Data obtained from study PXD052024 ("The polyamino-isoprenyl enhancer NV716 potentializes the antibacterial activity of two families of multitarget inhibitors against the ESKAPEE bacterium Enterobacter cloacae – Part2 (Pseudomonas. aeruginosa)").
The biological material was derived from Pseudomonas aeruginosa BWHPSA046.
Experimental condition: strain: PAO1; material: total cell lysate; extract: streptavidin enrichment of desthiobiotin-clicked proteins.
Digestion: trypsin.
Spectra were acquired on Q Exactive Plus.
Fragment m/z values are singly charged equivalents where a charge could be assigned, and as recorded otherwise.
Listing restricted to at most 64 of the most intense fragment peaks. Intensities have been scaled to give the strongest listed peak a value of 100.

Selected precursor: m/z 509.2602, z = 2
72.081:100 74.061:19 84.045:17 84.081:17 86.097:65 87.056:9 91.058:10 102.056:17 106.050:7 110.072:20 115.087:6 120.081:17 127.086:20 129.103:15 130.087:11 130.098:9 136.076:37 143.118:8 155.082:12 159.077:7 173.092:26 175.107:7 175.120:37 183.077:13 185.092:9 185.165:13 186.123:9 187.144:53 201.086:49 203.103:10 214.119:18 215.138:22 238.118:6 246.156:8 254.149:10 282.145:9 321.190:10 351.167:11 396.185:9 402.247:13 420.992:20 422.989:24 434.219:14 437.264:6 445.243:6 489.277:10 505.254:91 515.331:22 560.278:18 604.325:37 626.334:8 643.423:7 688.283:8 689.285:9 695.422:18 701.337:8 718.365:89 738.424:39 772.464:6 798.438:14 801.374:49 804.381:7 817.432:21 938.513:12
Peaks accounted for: 72.081 is imm(V), 84.045 is imm(E-H2O), 87.056 is imm(N), 102.056 is a1, 173.092 is a2, 175.120 is y1, 183.077 is b2-H2O, 186.123 is internal VN-CO, 201.086 is b2, 214.119 is internal VN, 282.145 is b3-H2O, 396.185 is b4-H2O, 434.219 is y3, 505.254 is y4, 604.325 is y5, 701.337 is y6-NH3, 718.365 is y6, 817.432 is y7
Plausible peptides:
* EAVNVAC[+57.0215]VR | 0.99
Modified residues: carbamidomethylation on C7; Theoretical neutral mass: 1016.5073 Da; Precursor error: -1.4 ppm; Share of listed intensity explained: 44%; Bonds covered: 6 of 8; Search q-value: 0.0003